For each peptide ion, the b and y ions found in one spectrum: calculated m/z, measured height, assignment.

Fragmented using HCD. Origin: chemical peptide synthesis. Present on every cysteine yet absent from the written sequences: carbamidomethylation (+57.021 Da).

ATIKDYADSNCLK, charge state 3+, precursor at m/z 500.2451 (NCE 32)
147.113;298 (y1) | 173.092;224 (b2) | 260.197;96 (y2) | 420.228;169 (y3) |
529.298;1000 (b5) | 534.270;204 (y4) | 607.280;260 (y10(2+)) | 621.302;552 (y5) |
663.822;89 (y11(2+)) | 692.361;450 (b6) | 736.329;655 (y6) | 763.398;49 (b7) |
807.367;108 (y7) | 878.425;44 (b8) | 970.430;107 (y8) | 1085.457;247 (y9)

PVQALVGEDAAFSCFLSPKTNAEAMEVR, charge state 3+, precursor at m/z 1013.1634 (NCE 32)
175.119;677 (y1) | 197.128;392 (b2) | 274.187;165 (y2) | 325.187;867 (b3) |
396.224;1000 (b4) | 403.230;131 (y3) | 509.308;514 (b5) | 605.308;203 (y5) |
608.377;258 (b6) | 623.316;95 (y11(2+)) | 666.832;184 (y12(2+)) | 734.350;119 (y6) |
919.430;244 (y8) | 920.440;146 (y16(2+)) | 1020.478;198 (y9) | 1029.493;216 (y18(2+)) |
1215.557;654 (y22(2+)) | 1245.626;668 (y11) | 1265.091;275 (y23(2+)) | 1321.633;245 (y24(2+)) |
1332.658;518 (y12) | 1445.742;185 (y13)

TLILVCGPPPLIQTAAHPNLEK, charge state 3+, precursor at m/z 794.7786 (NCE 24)
147.113;83 (y1) | 215.139;335 (b2) | 328.223;513 (b3) | 441.307;300 (b4) |
540.376;182 (b5) | 600.335;156 (y5) | 700.406;54 (b6) | 716.401;110 (y13(2+)) |
737.394;63 (y6) | 764.928;107 (y14(2+)) | 808.431;43 (y7) | 813.454;865 (y15(2+)) |
841.965;782 (y16(2+)) | 879.468;39 (y8) | 921.980;1000 (y17(2+)) | 1028.056;223 (y19(2+)) |
1108.575;70 (y10) | 1221.659;42 (y11) | 1431.795;36 (y13) | 1528.848;44 (y14)

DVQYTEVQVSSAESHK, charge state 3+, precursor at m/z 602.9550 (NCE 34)
147.113;838 (y1) | 215.103;631 (b2) | 284.172;632 (y2) | 286.145;32 (y5(2+)) |
329.661;50 (y6(2+)) | 343.161;385 (b3) | 371.204;373 (y3) | 373.177;96 (y7(2+)) |
422.712;29 (y8(2+)) | 486.741;70 (y9(2+)) | 500.246;149 (y4) | 506.225;83 (b4) |
536.275;119 (y10(2+)) | 571.283;300 (y5) | 600.796;56 (y11(2+)) | 651.320;94 (y12(2+)) |
658.315;377 (y6) | 732.852;62 (y13(2+)) | 736.315;33 (b6) | 745.348;1000 (y7) |
844.416;512 (y8) | 846.415;60 (y15(2+)) | 972.474;292 (y9) | 1071.543;147 (y10) |
1200.585;53 (y11) | 1301.633;31 (y12)

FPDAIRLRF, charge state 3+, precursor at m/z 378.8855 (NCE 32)
166.086;28 (y1) | 296.190;5 (y4(2+)) | 322.187;21 (y2) | 352.732;23 (y5(2+)) |
388.250;680 (y6(2+)) | 435.271;62 (y3) | 445.764;604 (y7(2+)) | 485.285;13 (b8(2+)) |
494.290;1000 (y8(2+)) | 591.373;6 (y4) | 775.494;11 (y6) | 890.521;5 (y7)